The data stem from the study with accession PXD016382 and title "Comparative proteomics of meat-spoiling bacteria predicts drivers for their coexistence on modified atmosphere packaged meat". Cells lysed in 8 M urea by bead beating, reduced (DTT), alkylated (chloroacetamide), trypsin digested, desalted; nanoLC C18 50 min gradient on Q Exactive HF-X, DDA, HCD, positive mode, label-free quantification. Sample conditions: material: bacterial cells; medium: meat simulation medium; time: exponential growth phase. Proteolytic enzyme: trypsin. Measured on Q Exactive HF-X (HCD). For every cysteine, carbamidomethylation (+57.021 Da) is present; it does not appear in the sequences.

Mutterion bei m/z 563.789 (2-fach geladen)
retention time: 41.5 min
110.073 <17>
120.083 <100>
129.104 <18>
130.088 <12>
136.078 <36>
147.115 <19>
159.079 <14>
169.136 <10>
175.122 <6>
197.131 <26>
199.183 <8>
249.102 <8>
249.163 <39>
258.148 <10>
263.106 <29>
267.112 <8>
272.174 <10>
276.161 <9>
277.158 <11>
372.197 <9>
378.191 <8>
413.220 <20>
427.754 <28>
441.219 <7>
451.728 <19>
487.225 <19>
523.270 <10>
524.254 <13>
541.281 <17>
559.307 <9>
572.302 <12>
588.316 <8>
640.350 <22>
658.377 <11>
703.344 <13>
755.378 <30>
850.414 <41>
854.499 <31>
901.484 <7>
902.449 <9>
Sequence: YIFMYHPR, probability 0.99
Chemical formula: C55H75N13O11S; Cleavages seen: 5 of 7
Fragment assignments:
ion	m/z
H immonium	110.073
F immonium	120.083
Y immonium	136.078
y1	175.122
a2	249.163
y2	272.174
b2	277.158
y4	572.302
y5	703.344
y6	850.414